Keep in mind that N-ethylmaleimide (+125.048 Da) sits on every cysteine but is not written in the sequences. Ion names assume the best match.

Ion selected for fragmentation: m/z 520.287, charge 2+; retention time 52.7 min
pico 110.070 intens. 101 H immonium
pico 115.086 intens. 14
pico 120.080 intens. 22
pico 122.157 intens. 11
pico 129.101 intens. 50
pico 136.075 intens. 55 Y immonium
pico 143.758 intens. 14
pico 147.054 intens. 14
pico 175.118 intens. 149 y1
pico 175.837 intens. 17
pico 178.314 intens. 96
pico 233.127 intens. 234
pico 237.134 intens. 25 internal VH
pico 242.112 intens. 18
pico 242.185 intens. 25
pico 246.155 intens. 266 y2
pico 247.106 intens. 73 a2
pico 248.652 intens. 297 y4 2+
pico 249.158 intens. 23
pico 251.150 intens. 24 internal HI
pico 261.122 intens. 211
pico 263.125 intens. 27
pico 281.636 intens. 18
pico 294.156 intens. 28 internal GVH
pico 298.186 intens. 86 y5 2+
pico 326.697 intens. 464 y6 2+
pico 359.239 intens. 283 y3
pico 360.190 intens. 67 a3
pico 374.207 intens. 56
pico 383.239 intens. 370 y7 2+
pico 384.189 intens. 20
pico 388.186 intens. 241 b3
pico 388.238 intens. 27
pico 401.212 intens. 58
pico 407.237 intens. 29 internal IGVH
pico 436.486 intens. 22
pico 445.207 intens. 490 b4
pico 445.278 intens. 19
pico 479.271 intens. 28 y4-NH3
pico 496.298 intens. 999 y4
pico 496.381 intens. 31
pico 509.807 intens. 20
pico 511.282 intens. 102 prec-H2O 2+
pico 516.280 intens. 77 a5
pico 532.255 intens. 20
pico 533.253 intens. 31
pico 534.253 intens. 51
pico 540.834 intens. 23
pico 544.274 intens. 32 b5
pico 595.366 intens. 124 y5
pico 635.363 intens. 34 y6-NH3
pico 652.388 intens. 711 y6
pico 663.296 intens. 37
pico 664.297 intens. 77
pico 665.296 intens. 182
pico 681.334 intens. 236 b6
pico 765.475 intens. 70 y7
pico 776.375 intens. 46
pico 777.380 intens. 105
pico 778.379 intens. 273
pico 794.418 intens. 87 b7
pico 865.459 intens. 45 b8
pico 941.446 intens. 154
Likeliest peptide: [Gln->pyro-Glu]-QYIGVHIAR
Match confidence: 0.99
Modifications: cyclisation to pyroglutamate on the N-terminus
Formula: C48H74N14O12
Monoisotopic mass: 1038.5611 Da
Intensity explained: 73%
Cleavages seen: 7 of 8
Neutral mass: 1038.559 Da
Order taken from the database: Q1-Y2

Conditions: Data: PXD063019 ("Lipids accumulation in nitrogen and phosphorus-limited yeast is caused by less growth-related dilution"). Species listed for the study: Yarrowia lipolytica and Rhodotorula toruloides. Recorded for this sample: strain: IFO0880; material: cells; method: label-free data-dependent acquisition, Orbitrap Fusion Lumos. Protease for the digest: trypsin. Spectra were acquired by HCD fragmentation.